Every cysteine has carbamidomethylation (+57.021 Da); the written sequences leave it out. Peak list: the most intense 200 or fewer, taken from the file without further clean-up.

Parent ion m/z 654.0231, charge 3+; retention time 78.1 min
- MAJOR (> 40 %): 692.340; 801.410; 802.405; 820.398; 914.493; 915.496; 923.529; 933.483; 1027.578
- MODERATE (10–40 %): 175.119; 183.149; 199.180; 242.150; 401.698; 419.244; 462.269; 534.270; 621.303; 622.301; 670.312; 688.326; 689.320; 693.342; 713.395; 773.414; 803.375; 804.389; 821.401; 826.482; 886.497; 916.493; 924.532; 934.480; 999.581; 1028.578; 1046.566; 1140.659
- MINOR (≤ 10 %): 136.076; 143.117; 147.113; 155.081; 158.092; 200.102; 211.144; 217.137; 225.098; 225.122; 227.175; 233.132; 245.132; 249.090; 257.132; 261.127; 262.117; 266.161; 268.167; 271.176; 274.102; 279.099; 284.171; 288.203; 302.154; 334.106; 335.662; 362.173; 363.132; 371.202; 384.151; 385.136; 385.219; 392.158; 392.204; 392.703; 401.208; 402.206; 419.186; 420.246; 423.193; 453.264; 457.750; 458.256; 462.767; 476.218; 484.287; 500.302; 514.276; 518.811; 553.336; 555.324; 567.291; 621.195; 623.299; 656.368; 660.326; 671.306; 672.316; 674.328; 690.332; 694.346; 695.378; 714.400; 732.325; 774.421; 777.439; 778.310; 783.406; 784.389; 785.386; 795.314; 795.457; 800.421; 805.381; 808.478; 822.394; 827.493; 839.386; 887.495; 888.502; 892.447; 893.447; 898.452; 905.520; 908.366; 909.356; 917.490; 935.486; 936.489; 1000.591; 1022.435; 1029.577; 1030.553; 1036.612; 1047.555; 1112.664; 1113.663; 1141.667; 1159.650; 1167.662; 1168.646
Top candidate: RVEESSILLLQASDMLR
Conf.: 0.99
Mods: none; Molecular formula: C83H146N24O28S; Calculated monoisotopic mass: 1959.0459 Da; Share of listed intensity explained: 73%; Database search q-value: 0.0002; Protein match: Vinculin (DPMN_012852, A0A9D4N7T8); Species: Dreissena polymorpha; Order not shown by the fragments: R1-E3, E4-S6
Peak identities: [(914.49, "b(8)"), (801.41, "b(7)"), (692.34, "y(6)"), (820.40, "y(7)"), (1027.58, "b(9)"), (933.48, "y(8)"), (915.50, "b(8) 13C"), (621.30, "y(5)"), (803.38, "y(7)-NH3"), (1028.58, "b(9) 13C"), (419.24, "y(3)"), (688.33, "b(6)"), (175.12, "y(1)"), (821.40, "y(7) 13C"), (886.50, "a(8)"), (999.58, "a(9)"), (773.41, "a(7)"), (693.34, "y(6) 13C"), (934.48, "y(8) 13C"), (1046.57, "y(9)"), (670.31, "b(6)-H2O"), (199.18, "IL-CO internal"), (622.30, "y(5) 13C"), (916.49, "b(8) 13C2"), (242.15, "LQ internal"), (401.70, "y(7)-H2O 2+"), (1140.66, "b(10)"), (534.27, "y(4)"), (887.50, "a(8) 13C"), (1029.58, "b(9) 13C2"), (227.18, "IL internal"), (1000.59, "a(9) 13C"), (935.49, "y(8) 13C2"), (457.75, "b(8) 2+"), (392.20, "b(7)-H2O 2+"), (217.14, "ML-CO internal"), (271.18, "y(2)-NH3"), (774.42, "a(7) 13C"), (420.25, "y(3) 13C"), (1112.66, "a(10)"), (694.35, "y(6) 13C2"), (288.20, "y(2)"), (623.30, "y(5) 13C2"), (1141.67, "b(10) 13C"), (1113.66, "a(10) 13C"), (784.39, "b(7)-NH3"), (671.31, "b(6)-NH3"), (245.13, "ML internal"), (158.09, "y(1)-NH3"), (783.41, "b(7)-H2O"), (674.33, "y(6)-H2O"), (274.10, "ASD internal"), (334.11, "SDM internal"), (200.10, "QA internal"), (392.70, "b(7)-H2O 2+ 13C"), (401.21, "b(7) 2+"), (917.49, "b(8) 13C3"), (1159.65, "y(10)"), (335.66, "b(6)-H2O 2+"), (888.50, "a(8) 13C2"), (785.39, "b(7)-NH3 13C"), (936.49, "y(8) 13C3"), (385.22, "b(3)"), (458.26, "b(8) 2+ 13C")]
Another precursor seems to contribute: GDFNTM[+15.9949]LMLPLGTALSHK, charge 3, m/z 654.67; its peaks: y(1) 147.11, y(2) 284.17, y(3) 371.20, y(4) 484.29, y(5) 555.32, y(6) 656.37, y(7) 713.40, y(8) 826.48, y(9) 923.53, y(10) 1036.61, y(11) 1167.66

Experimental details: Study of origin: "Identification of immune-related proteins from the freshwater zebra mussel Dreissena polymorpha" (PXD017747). In terms of species, the sample is from Dreissena polymorpha. Proteolysis was carried out with trypsin. Spectra were acquired on Q Exactive HF.